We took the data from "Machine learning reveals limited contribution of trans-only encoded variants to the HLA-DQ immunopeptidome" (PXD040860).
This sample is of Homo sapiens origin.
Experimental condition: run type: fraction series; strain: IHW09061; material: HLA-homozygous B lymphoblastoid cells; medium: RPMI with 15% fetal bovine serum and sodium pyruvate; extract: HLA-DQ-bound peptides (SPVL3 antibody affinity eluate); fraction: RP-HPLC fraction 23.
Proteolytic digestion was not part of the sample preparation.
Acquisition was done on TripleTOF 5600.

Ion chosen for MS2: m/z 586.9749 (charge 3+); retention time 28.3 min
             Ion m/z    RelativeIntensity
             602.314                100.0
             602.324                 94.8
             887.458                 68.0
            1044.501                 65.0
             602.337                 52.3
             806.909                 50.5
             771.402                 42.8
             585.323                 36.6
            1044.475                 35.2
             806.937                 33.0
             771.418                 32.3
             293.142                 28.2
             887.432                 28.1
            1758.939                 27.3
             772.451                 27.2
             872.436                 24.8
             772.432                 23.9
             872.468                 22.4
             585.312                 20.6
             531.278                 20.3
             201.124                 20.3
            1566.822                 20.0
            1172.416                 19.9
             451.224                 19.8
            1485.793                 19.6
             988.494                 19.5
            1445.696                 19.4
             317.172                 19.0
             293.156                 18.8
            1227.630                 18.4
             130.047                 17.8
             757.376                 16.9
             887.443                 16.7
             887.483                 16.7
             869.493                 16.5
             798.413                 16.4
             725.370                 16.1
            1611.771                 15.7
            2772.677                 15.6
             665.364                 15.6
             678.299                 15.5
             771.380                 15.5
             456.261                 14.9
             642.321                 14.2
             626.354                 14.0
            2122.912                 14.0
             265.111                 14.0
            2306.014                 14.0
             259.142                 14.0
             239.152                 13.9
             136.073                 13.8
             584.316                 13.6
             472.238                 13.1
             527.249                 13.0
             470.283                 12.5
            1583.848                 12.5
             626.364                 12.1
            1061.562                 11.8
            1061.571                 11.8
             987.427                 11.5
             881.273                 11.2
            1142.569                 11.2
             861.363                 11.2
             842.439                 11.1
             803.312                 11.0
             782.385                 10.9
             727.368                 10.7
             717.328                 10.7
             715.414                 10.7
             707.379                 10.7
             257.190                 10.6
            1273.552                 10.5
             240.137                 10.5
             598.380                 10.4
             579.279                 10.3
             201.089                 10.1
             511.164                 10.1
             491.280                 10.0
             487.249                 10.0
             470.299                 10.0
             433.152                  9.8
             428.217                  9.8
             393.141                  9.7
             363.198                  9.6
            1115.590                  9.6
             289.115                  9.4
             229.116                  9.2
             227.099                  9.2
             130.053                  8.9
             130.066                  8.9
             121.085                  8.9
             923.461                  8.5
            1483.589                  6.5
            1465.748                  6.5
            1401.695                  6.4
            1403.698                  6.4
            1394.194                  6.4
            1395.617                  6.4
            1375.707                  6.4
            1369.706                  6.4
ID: KDLIDWTDGIAREVQ
Chance of being right: 99%
Precursor error: +4.6 ppm | Explained intensity: 31% | Protein: Rab5 GDP/GTP exchange factor (RABGEF1, Q9UJ41) | Observed mass: 1757.903 Da
Interpreted peaks:
mz,ion
227.099,b2-NH3
229.116,y2-NH3
293.156,y5-NH3²⁺
428.217,b7-NH3²⁺
470.299,b4
531.278,y4
579.279,y10-NH3²⁺
584.316,y5-H2O
585.323,b5
602.324,y5
715.414,y6
757.376,b13²⁺
771.402,b6
772.432,y7
798.413,b14-NH3²⁺
806.909,b14²⁺
872.436,b7
887.458,y8
988.494,y9
1044.501,b9